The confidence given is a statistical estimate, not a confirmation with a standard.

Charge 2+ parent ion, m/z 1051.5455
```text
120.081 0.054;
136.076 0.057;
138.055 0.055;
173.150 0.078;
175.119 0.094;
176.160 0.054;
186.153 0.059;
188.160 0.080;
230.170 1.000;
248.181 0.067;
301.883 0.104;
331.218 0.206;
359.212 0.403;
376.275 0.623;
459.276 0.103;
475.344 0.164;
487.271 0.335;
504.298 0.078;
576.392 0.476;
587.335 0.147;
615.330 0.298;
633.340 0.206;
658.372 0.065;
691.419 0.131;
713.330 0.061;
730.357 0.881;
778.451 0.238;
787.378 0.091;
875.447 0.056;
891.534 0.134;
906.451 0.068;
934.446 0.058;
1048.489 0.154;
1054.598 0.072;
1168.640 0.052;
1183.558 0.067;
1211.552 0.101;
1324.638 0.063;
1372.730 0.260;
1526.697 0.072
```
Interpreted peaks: 376.275 is y1; 475.344 is y2; 576.392 is y3; 691.419 is y4; 778.451 is y5; 891.534 is y6; 1054.598 is y7; 1168.640 is y8; 1372.730 is y10; 359.212 is b1; 487.271 is b2; 615.330 is b3; 730.357 is b4; 787.378 is b5; 934.446 is b6; 1048.489 is b7; 1211.552 is b8; 1324.638 is b9; 1526.697 is b11; 713.330 is b4-NH3; 331.218 is a1; 459.276 is a2; 587.335 is a3; 906.451 is a6; 1183.558 is a8; 120.081 is Imm-F; 136.076 is Imm-Y; 230.170 is whole tag
Proposed sequence: [TMT6plex]-EQQN[Deamidated]GFNYLSDTVK[TMT6plex]
How sure: near certain, 99%
Other contenders: -
Mods: a TMT 6/10/11-plex tag on the N-terminus, deamidation on N4 and a TMT 6/10/11-plex tag on K14; Calculated monoisotopic mass: 2101.0733 Da; Explained intensity: 86%; Precursor neutral mass: 2101.076 Da

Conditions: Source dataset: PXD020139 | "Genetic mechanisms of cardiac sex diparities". Organism(s): Mus musculus. Hearts lysed with or without subcellular fractionation, reduced (TCEP), alkylated (CAM), methanol/chloroform precipitated, trypsin digested, TMT 10-plex labelled (adult) or label-free (e9.5), StageTip or high-pH reversed-phase fractionated into 10 fractions, LC-MS/MS on Q Exactive HF. Conditions of this sample: material: heart; mixed conditions: sexes and strains or genotypes in one TMT set; fraction: 3. The sample was digested using trypsin. Acquisition: HCD on Q Exactive HF.